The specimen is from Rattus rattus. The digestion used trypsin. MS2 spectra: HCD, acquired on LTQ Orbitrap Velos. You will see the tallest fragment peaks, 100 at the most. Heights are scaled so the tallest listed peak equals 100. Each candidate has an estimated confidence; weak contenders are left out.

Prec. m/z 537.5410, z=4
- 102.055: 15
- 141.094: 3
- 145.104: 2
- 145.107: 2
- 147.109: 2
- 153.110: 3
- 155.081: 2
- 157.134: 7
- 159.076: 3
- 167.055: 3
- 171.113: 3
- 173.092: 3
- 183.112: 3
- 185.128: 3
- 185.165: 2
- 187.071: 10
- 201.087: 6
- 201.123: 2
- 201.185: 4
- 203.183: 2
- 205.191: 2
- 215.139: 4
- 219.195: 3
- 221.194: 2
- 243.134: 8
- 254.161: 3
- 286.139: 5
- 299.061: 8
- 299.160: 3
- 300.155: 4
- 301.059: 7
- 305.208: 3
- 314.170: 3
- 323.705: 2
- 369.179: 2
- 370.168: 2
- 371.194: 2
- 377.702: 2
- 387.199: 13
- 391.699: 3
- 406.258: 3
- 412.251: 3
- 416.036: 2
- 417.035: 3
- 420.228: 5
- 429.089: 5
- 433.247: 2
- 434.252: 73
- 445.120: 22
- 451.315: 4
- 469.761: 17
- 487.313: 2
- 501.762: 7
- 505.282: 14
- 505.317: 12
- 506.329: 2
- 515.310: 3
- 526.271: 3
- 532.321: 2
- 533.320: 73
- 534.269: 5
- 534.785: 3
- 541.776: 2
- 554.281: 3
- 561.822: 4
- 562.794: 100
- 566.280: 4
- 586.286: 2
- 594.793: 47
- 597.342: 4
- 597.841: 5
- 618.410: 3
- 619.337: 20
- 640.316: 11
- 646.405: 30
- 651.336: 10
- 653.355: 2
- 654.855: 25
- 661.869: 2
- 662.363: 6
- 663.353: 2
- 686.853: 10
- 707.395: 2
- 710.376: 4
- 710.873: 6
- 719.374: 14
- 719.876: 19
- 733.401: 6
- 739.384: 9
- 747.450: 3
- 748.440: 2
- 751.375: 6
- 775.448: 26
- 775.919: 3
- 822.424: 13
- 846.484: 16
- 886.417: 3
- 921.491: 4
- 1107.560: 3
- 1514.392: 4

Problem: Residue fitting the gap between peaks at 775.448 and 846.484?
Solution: Here the gap is 71.036, a match for alanine (A) with its residue mass of 71.037.

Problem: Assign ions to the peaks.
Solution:
imm E	102.06
internal AL-CO	157.13
internal GE-CO	159.08
internal LG	171.11
internal EA-CO	173.09
internal AL	185.13
internal GE	187.07
internal EA	201.09
internal LE-CO	215.14
internal LE	243.13
internal RP	254.16
internal GEV	286.14
internal LGE	300.16
tag ion	305.21
internal LEA	314.17
y3-NH3	370.17
internal EALG	371.19
y3	387.20
a1	406.26
b1	434.25
y8-CH4SO 2+	469.76
y8 2+	501.76
b2-H2O	515.31
y4-NH3	526.27
b2	533.32
y10-CH4SO 2+	562.79
y9 2+	566.28
y10-NH3 2+	586.29
y10 2+	594.79
a3	618.41
y11-CH4SO 2+	619.34
y5-NH3	640.32
b3	646.41
y11 2+	651.34
y12-CH4SO 2+	654.86
y12 2+	686.85
y13-CH4SO 2+	719.37
y13-CH4SO 2+ 13C	719.88
y6-NH3	739.38
a4	747.45
y13 2+	751.38
b4	775.45
b5	846.48
y7-NH3	886.42

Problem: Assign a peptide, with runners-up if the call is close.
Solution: [+304.2054]-EVLEALGEVM[+15.9949]VNRPRD
ID confidence: 0.99